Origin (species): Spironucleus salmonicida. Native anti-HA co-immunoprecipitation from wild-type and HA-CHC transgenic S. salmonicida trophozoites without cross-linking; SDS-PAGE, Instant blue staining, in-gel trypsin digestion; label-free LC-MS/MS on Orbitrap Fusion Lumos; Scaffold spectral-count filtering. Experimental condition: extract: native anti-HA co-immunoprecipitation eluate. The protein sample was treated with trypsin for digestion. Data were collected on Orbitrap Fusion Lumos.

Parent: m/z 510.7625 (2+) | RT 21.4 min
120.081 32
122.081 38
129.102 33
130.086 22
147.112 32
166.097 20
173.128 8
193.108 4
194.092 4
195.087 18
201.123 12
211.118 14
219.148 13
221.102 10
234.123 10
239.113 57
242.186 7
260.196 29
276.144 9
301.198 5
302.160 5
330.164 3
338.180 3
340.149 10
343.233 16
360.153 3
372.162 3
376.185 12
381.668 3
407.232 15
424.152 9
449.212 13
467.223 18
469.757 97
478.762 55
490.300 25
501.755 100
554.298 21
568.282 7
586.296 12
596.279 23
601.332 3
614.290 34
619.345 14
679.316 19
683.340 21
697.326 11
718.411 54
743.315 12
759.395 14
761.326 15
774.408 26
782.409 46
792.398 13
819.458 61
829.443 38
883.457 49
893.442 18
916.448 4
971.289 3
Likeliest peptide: HTVEFM[+15.9949]LK, probability 99%
Modifications: oxidation on M6; Chemical formula: C46H73N11O13S; Theoretical neutral mass: 1019.5110 Da; Explained intensity: 70%; Backbone bonds with an ion: 7 of 7; Precursor neutral mass: 1019.510 Da; Stretches of unproven order: none
Peak identities: 147.112: y1; 260.196: y2; 407.232: y3; 554.298: y4; 683.340: y5; 782.409: y6; 883.457: y7; 239.113: b2; 338.180: b3; 467.223: b4; 614.290: b5; 761.326: b6; 129.102: y1-H2O; 130.086: y1-NH3; 242.186: y2-H2O; 343.233: y3-CH4SO; 490.300: y4-CH4SO; 619.345: y5-CH4SO; 718.411: y6-CH4SO; 819.458: y7-CH4SO; 221.102: b2-H2O; 449.212: b4-H2O; 596.279: b5-H2O; 697.326: b6-CH4SO; 743.315: b6-H2O; 372.162: b6-H2O^2; 211.118: a2; 586.296: a5; 478.762: parent-CH4SO^2; 501.755: parent-H2O^2; 173.128: int TV-CO; 201.123: int TV; 330.164: int TVE; 376.185: int VEF; 424.152: int EFM[+15.9949]; 120.081: immonium F